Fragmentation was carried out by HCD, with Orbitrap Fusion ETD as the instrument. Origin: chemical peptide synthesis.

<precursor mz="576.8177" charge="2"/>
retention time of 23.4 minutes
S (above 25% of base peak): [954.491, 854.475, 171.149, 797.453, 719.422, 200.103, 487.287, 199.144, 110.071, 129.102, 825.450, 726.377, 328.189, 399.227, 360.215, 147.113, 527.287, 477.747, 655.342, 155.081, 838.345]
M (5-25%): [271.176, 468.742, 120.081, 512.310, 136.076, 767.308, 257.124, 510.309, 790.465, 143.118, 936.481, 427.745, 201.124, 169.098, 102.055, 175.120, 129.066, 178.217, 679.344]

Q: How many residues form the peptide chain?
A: A total of 10 residues.

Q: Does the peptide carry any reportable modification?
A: The answer is no.

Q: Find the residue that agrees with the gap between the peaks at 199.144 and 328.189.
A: A difference of 129.045 is observed; it matches glutamate (E), residue mass 129.043.

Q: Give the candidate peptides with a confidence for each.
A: VVEVAHLEEK
Chance of being right: 99%

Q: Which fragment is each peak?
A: 147.113 -> y1 +K, 655.342 -> y5, 726.377 -> y6 +A, 825.450 -> y7 +V, 954.491 -> y8 +E, 477.747 -> y8++, 527.287 -> y9++ +V, 199.144 -> b2 +VV, 328.189 -> b3 +E, 129.102 -> y1-H2O, 936.481 -> y8-H2O, 468.742 -> y8-H2O++, 171.149 -> a2, 399.227 -> int. VEVA, 102.055 -> Imm-E, 110.071 -> Imm-H

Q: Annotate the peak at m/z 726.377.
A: The signal at m/z 726.377 is annotated y6: the last 6 residues (AHLEEK), charge 1+.